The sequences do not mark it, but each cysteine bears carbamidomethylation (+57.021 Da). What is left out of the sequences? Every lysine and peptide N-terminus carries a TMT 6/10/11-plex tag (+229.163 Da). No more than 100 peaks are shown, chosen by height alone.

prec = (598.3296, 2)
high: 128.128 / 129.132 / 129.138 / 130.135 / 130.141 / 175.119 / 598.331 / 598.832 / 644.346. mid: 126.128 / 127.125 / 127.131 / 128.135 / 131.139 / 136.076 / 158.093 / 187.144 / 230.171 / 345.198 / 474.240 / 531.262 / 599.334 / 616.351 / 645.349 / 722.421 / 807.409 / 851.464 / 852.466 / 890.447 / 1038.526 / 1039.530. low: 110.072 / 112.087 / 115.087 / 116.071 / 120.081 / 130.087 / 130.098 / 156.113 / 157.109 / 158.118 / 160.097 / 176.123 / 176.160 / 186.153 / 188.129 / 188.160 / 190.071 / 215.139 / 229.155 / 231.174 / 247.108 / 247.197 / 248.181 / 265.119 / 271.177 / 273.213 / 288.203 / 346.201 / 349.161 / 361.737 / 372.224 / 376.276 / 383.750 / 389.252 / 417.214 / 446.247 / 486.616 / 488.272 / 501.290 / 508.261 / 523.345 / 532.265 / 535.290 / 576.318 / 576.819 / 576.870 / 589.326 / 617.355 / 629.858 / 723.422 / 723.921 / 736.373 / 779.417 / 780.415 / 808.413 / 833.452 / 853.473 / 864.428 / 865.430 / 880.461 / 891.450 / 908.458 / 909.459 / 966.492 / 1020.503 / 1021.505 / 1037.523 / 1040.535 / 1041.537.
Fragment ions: y1 +R 175.119, y2 +L 288.203, y3 +T 389.252, y6 +GLY 722.421, y7 +E 851.464, b1 +D 345.198, b2 +E 474.240, b3 +G 531.262, b4 +L 644.346, b5 +Y 807.409, b6 +T 908.458, y1-H2O 157.109, y1-NH3 158.093, y2-NH3 271.177, y3-NH3 372.224, y4-NH3 535.290, y7-H2O 833.452, b6-H2O 890.447, a2 446.247, a4 616.351, a5 779.417, a6 880.461, prec-H2O²⁺ 589.326, prec²⁺ 598.331, internal TL-CO 187.144, internal TL 215.139, internal YT-H2O 247.108, internal YT 265.119, imm R-NH3 112.087, imm Y 136.076, intact tag 230.171, reporter 126.128, reporter 127.125, reporter 127.131, reporter 128.128, reporter 128.135, reporter 129.132, reporter 129.138, reporter 130.135, reporter 130.141, reporter 131.139, y1+i 176.123, intact tag+i 231.174, b1+i 346.201, b3+i 532.265, prec²⁺+i 598.832, prec²⁺+2i 599.334, a4+i 617.355, b4+i 645.349, y6+i 723.422, a5+i 780.415, b5+i 808.413, y7+i 852.466, y7+2i 853.473, b6-H2O+i 891.450, b6+i 909.459
Proposed sequence: DEGLYTLR, probability 0.50 / DEGLYTIR, probability 0.50
The I/L forms fit the peaks equally well.

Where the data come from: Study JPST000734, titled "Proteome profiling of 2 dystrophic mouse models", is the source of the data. Sample from Mus musculus. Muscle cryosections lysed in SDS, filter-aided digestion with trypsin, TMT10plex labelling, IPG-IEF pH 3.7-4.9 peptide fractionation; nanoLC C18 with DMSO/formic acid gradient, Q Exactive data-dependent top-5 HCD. Conditions of this sample: strain: C57BL/6 background; material: tibialis anterior muscle; health: mixed: healthy and Duchenne muscular dystrophy models; multiplexed genotypes: wild type, mdx, mdx52 (3 mice each); fraction: IEF fraction 29. Protease: trypsin. Acquired on Q Exactive with HCD.